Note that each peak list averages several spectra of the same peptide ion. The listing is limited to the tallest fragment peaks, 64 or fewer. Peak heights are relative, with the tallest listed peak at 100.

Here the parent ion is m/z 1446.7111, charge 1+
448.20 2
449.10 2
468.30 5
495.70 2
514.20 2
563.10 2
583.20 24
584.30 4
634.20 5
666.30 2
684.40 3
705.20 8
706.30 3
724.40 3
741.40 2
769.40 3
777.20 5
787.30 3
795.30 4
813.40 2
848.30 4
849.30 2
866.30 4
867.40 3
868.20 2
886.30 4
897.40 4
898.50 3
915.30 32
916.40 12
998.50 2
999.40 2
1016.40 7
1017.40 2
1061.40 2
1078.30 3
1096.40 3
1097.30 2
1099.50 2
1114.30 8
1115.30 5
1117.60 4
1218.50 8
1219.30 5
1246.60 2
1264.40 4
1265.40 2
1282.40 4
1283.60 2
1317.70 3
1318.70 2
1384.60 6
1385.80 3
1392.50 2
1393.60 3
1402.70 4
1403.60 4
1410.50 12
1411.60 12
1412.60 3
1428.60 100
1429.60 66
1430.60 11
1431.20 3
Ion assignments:
y6+: 705.20
y8+: 915.30
y9+: 1016.40
y11+: 1218.50
b11+: 1114.30
b8-H2O+: 795.30
b11-H2O+: 1096.40
parent-H2O+: 1428.60
y6+ isotope: 706.30
y8+ isotope: 916.40
y9+ isotope: 1017.40
b11-H2O+ isotope: 1097.30
b11+ isotope: 1115.30
y11+ isotope: 1219.30
Possible identities:
1) EVTTTPLAADDWK [99%]
Calculated monoisotopic mass: 1445.7038 Da | Share of listed intensity explained: 44% | Backbone bonds with an ion: 5 of 12 | Order not fixed by the main ion series: E1-V2, P6-L7, A8-D11, W12-K13

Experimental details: The sample was obtained from Escherichia coli. Dissociation method: CID. Fragments were measured at unit resolution, so match them within 0.5 m/z.